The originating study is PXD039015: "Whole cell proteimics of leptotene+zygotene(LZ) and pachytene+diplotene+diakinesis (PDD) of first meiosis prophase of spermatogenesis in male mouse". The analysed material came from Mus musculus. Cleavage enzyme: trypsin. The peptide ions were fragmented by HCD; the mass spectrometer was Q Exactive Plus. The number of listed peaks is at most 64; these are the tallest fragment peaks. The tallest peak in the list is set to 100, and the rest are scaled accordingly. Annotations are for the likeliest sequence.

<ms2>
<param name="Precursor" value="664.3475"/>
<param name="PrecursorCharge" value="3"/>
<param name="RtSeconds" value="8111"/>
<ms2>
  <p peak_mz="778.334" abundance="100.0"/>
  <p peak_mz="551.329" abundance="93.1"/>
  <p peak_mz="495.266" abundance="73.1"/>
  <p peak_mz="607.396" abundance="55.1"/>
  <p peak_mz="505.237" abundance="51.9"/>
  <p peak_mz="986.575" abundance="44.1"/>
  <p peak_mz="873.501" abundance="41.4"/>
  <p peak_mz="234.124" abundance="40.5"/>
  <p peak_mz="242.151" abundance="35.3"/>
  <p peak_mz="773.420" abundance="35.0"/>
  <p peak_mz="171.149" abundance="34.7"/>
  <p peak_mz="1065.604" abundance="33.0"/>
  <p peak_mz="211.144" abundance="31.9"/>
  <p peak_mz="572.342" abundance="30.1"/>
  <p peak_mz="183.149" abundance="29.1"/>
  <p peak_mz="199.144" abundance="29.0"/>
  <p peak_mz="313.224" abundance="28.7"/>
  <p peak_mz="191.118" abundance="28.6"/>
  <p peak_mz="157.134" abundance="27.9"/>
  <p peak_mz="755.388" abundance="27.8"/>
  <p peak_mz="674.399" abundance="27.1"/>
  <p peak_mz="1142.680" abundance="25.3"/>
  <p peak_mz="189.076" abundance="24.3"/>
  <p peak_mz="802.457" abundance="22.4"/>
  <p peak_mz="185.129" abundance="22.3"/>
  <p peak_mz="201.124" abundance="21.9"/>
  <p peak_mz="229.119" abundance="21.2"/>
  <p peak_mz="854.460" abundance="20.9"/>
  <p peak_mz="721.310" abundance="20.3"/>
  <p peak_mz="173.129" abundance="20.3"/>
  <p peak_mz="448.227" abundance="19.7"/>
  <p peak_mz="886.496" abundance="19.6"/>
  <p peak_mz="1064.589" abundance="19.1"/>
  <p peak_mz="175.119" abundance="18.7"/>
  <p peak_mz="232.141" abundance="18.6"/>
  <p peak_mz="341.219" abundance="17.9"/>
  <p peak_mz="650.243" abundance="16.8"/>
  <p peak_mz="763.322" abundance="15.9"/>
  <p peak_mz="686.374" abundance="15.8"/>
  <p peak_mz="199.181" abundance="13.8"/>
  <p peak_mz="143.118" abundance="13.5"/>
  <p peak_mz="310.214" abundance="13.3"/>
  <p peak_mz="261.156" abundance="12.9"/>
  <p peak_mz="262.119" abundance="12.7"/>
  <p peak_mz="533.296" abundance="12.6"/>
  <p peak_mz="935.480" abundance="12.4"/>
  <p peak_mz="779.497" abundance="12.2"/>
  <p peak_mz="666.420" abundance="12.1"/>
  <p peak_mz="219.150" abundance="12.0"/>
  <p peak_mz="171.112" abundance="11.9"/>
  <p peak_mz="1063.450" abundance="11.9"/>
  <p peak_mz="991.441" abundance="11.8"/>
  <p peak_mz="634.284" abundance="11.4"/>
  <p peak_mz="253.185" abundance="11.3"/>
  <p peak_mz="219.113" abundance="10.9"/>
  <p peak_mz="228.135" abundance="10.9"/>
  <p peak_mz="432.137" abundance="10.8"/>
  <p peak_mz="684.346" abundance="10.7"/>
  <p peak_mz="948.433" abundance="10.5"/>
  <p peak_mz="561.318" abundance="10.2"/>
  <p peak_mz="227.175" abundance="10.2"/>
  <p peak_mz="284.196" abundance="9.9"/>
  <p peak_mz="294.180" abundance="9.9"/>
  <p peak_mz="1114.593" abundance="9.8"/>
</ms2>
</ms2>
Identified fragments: 175.119 [y1] | 232.141 [y2] | 505.237 [y5] | 634.284 [y6] | 721.310 [y7] | 778.334 [y8] | 948.433 [y10] | 1063.450 [y11] | 199.144 [b2] | 666.420 [b7-H2O] | 779.497 [b8-H2O] | 171.149 [a2] | 228.135 [GIG internal]
First choice: VVASLLTLMDGIGSEGSEGR
Match probability: 0.90
Elemental formula: C83H143N23O31S; Share of listed intensity explained: 22%; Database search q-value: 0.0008; Measured neutral mass: 1990.021 Da; Order not shown by the fragments: A3-M9, G11-I12, G16-E18